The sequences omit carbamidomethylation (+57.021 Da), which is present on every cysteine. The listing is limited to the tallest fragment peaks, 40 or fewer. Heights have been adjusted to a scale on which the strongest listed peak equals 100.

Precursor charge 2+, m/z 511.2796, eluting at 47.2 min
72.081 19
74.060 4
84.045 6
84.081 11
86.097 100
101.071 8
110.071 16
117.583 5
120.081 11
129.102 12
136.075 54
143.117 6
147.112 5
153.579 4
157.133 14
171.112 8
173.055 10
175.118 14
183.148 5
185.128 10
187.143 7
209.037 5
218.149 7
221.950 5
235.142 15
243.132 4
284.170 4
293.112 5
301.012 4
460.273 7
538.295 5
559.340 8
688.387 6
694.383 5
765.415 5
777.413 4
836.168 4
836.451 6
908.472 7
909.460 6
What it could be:
  LGYEVLEAK 0.99
Mods: none | Calculated mass: 1020.5492 Da | Mass error: -4.4 ppm | Matched intensity: 60% | Cleavages seen: 7 of 8 | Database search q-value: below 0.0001 | Measured neutral mass: 1020.545 Da | Order not shown by the fragments: L6-E7
Fragment matches: 147.112 y1, 218.149 y2, 460.273 y4, 559.340 y5, 688.387 y6, 908.472 y8, 171.112 b2, 129.102 y1-H2O, 143.117 a2, 243.132 internal-LE, 293.112 internal-YE, 72.081 immonium V, 84.045 immonium E-H2O, 84.081 immonium K-NH3, 86.097 immonium L/I, 136.075 immonium Y

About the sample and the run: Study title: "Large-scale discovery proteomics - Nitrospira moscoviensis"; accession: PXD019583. The sample under study is from Nitrospira moscoviensis. Sample details: run type: fraction series; strain: M-1; genome: NZ_CP011801.1; material: cells; medium: NOB mineral salts medium with nitrite; setting: membrane bioreactor, steady state; extract: soluble protein fraction, high pH reversed-phase fractionated; fraction: high pH fraction 8. The protease used was trypsin. MS instrument: Q Exactive.